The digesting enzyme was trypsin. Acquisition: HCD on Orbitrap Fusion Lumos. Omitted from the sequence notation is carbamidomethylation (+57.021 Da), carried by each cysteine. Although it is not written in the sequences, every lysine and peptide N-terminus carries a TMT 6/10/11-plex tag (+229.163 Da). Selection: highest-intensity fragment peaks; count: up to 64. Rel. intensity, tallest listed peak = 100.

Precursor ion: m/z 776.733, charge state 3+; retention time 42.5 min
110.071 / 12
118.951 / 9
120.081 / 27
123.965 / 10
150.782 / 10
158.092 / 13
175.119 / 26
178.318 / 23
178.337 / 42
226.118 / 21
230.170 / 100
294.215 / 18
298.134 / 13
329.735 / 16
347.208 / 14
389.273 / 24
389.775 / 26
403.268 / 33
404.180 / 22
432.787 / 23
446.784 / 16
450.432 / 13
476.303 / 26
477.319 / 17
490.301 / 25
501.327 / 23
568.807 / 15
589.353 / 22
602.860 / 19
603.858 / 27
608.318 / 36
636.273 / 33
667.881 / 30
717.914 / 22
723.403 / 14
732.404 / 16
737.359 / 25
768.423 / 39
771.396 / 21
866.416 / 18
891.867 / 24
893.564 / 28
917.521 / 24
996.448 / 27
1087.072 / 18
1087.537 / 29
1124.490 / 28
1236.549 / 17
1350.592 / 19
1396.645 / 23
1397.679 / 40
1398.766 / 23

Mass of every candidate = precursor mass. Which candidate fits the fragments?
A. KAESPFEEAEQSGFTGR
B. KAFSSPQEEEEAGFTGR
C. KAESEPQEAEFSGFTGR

The answer is B. b and y ions with a match: 3 for A, 11 for B and 3 for C.

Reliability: 99%
Fragment annotation: 120.081 [imm F]; 158.092 [y1-NH3]; 175.119 [y1]; 230.170 [whole tag]; 294.215 [b1++]; 329.735 [b2++]; 403.268 [b3++]; 446.784 [b4++]; 490.301 [b5++]; 602.860 [b7++]; 608.318 [y6]; 737.359 [y7]; 866.416 [y8]; 1124.490 [y10]